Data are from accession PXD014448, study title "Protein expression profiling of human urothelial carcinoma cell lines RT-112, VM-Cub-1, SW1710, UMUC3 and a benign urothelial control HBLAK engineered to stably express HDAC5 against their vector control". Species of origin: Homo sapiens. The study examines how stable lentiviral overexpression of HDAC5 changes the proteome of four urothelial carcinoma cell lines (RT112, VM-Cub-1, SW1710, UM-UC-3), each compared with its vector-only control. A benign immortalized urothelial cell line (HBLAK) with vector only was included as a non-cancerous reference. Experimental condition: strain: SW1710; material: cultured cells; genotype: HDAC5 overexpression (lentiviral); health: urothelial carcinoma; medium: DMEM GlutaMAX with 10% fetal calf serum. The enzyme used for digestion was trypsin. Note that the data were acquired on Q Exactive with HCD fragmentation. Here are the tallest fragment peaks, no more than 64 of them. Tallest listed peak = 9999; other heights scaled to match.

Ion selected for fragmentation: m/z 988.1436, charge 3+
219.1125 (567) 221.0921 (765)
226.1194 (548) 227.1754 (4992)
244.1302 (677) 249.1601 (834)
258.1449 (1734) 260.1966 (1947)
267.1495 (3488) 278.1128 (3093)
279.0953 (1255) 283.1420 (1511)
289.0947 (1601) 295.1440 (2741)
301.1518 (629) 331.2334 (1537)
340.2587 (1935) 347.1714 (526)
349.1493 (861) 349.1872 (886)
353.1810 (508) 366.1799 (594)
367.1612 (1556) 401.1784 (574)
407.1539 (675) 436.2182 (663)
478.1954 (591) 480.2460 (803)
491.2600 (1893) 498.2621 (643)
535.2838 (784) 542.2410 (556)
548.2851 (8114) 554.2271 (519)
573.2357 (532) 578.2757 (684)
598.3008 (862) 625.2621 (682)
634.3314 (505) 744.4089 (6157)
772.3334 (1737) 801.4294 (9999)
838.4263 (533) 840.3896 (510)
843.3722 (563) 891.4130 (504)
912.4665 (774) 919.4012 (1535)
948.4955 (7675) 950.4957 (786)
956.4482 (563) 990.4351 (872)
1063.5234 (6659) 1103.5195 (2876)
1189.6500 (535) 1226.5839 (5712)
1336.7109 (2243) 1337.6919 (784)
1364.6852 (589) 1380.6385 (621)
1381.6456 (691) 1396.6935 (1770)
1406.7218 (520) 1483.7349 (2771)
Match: FFYDQAFAIYGGVSGLYDFGPVGC(cam)ALK
Certainty: 99%
Mods: carbamidomethylation on C24; Molecular formula: C142H196N30O38S; Calculated mass: 2961.4048 Da; Observed mass: 2961.409 Da; Order taken from the database: Y3-D4, Q5-A6, Y10-G12, G15-L16, P21-V22, L26-K27
What each peak is: {"260.1966": "y2", "331.2334": "y3", "491.2600": "y4", "548.2851": "y5", "744.4089": "y7", "801.4294": "y8", "948.4955": "y9", "1063.5234": "y10", "1226.5839": "y11", "1396.6935": "y13", "1483.7349": "y14", "295.1440": "b2", "573.2357": "b4", "772.3334": "b6", "919.4012": "b7", "990.4351": "b8", "1103.5195": "b9", "1380.6385": "b12", "267.1495": "a2", "219.1125": "int. AF", "221.0921": "int. YG", "226.1194": "int. GVS-H2O", "244.1302": "int. GVS", "258.1449": "int. SGL", "278.1128": "int. YGG", "279.0953": "int. YD", "289.0947": "int. GC(cam)A", "301.1518": "int. GGVS", "347.1714": "int. QAF", "407.1539": "int. YDQ", "478.1954": "int. YDQA", "554.2271": "int. FYDQ", "598.3008": "int. PVGC(cam)AL", "1381.6456": "b12 isotope"}